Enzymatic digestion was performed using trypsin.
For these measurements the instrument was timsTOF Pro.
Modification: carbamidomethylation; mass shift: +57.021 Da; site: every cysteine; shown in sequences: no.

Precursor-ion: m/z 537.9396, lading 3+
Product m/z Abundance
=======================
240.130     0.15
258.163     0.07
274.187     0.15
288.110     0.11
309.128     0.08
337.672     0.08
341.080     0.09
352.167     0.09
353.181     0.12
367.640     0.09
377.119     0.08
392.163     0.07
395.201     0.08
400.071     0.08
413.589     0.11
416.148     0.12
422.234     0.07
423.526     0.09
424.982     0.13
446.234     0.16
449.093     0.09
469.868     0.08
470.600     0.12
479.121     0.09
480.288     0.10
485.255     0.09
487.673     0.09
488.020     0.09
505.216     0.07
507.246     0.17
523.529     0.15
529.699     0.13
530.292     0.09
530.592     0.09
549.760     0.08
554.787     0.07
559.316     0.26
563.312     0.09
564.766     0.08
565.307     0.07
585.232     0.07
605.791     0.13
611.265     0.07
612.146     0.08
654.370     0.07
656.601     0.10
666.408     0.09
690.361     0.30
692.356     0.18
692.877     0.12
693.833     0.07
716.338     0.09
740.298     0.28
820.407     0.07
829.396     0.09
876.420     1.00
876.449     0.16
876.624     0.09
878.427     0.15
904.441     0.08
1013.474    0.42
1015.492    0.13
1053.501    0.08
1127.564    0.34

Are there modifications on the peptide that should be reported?
None.

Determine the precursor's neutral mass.
Take the m/z, subtract 1.00728, multiply what remains by 3, and you get 1610.797 Da.

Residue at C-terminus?
R, that is, arginine.

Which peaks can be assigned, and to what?
m/z 274.187: y2
m/z 446.234: y4
m/z 507.246: y9 2+
m/z 554.787: y10-H2O 2+
m/z 559.316: y5
m/z 690.361: y6
m/z 692.356: y13 2+
m/z 876.420: y8
m/z 904.441: b9-H2O
m/z 1013.474: y9
m/z 1053.501: b10

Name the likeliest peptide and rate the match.
EVGTVIHGEMIGDVR [high]

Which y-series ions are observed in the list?
y2, y4, y5, y6, y8, y9 and y13.

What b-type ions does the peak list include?
b10.

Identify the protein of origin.
Complement C3-like (LOC116062589, A0A8D0ABE1, Sander lucioperca), residues 1110 to 1124; it is shared, with other genes numbering 5.